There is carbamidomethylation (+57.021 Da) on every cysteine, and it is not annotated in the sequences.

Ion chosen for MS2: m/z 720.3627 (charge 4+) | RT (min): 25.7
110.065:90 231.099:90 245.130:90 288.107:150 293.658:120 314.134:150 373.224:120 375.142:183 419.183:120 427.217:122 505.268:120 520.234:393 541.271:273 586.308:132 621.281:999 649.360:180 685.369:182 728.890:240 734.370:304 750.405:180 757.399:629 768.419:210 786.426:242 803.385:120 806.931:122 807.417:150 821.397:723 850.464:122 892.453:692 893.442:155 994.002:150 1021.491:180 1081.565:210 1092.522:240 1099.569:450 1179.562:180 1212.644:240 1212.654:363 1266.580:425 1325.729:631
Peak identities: 419.183 = y3 +EDR, 520.234 = y4 +T, 621.281 = y5 +T, 734.370 = y6 +I, 821.397 = y7 +S, 892.453 = y8 +A, 1021.491 = y9 +E, 1092.522 = y10 +A, 1179.562 = y11 +S, 1266.580 = y12 +S, 586.308 = b5, 293.658 = b5++, 685.369 = b6 +V, 786.426 = b7 +T, 1099.569 = b10 +PSE, 1212.644 = b11 +I, 1325.729 = b12 +L, 728.890 = b13++ +M, 757.399 = b14++ +G, 505.268 = b14+++, 806.931 = b15++ +V, 994.002 = b19++, 803.385 = y7-H2O, 768.419 = b7-H2O, 541.271 = b10-H2O++, 231.099 = TE internal, 245.130 = LM internal, 314.134 = PSE internal, 427.217 = PSEI internal
Proposed sequence: HPTHLVTPSEILMGVSSAEASITTEDR, high, 99%
Mods: none
Molecular formula: C122H200N34O44S
Precursor mass error: +1.3 ppm
Explained intensity: 82%
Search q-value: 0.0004
Order not shown by the fragments: H1-L5, P8-E10, E25-R27

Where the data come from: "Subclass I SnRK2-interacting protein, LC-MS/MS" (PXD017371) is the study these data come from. The sample was taken from Arabidopsis thaliana. Experimental condition: material: seedlings, GFP immunoprecipitate; extract: anti-GFP co-immunoprecipitation. Digestion protease: trypsin. Mass spectrometer: TripleTOF 5600.